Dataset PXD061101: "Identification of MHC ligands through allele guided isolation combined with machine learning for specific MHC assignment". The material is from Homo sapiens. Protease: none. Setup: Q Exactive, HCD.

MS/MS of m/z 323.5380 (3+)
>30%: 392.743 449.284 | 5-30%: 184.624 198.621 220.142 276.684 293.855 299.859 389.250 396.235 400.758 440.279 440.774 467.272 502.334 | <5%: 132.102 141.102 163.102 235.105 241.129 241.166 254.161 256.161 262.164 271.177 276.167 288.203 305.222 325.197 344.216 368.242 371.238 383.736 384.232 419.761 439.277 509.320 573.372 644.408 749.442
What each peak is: 132.102 -> y1; 288.203 -> y2; 389.250 -> y3; 502.334 -> y4; 573.372 -> y5; 644.408 -> y6; 400.758 -> y7(2+); 449.284 -> y8(2+); 299.859 -> y8(3+); 325.197 -> b3; 163.102 -> b3(2+); 396.235 -> b4; 198.621 -> b4(2+); 467.272 -> b5; 271.177 -> y2-NH3; 371.238 -> y3-H2O; 440.279 -> y8-H2O(2+); 440.774 -> y8-NH3(2+); 141.102 -> a2; 368.242 -> a4; 439.277 -> a5; 254.161 -> int. PR; 509.320 -> int. PRAAL
Top hit: APRAALTRL, probability 99%
Modifications: none; Formula: C42H77N15O11; Calculated mass: 967.5927 Da; Error: -0.5 ppm; Share of listed intensity explained: 69%; Backbone bonds with an ion: 8 of 8; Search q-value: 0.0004; Species: Homo sapiens; Stretches of unproven order: none